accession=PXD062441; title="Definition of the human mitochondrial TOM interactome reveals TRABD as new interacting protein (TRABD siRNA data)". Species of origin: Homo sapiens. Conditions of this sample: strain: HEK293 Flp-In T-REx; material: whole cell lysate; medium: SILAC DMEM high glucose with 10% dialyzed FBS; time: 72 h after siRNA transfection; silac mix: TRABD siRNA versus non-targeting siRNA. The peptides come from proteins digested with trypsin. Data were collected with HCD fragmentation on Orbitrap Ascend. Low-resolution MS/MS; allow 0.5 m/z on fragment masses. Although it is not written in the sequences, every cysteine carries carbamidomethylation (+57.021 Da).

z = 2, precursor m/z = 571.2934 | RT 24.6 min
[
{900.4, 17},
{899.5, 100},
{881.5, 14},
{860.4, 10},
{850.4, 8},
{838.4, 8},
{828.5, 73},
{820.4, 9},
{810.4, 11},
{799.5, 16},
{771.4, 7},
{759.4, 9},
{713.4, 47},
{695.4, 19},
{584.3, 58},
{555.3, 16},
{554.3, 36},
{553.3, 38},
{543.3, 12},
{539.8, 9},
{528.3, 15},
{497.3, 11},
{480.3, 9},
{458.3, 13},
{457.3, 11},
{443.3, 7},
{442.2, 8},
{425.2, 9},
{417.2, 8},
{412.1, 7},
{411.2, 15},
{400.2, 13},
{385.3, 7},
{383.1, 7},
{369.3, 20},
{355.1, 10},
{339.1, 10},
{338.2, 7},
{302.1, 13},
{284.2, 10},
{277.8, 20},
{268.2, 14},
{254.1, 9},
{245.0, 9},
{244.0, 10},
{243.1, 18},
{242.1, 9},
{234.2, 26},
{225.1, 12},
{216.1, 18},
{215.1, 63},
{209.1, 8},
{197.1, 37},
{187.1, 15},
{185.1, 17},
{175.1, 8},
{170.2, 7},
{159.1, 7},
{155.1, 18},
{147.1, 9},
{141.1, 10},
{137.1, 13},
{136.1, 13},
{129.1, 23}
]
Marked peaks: y(1) +K[Label:13C(6)15N(2)] 155.1; y(2) +L 268.2; y(3) +T 369.3; y(4) +Q 497.3; y(5) +S 584.3; y(6) +E 713.4; y(7) +D 828.5; y(8) +A 899.5; b(2) +EL 243.1; y(4)-NH3 480.3; y(7)-H2O 810.4; y(8)-H2O 881.5; b(2)-H2O 225.1; b(4)-H2O 411.2; a(2) 215.1; y(8) 13C 900.4
Possible identities: {"ELADESQTLK[Label:13C(6)15N(2)]": "99%"}
Modified residues: a heavy SILAC label on K10 | Calculated monoisotopic mass: 1140.5754 Da | Precursor mass error: -2.7 ppm | Explained intensity: 45% | Bonds covered: 8 of 9 | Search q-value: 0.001 | From protein: NSFL1 cofactor p47 (NSFL1C, Q9UNZ2) | Location: 347-356 | Precursor neutral mass: 1140.572 Da | Stretches of unproven order: E1-L2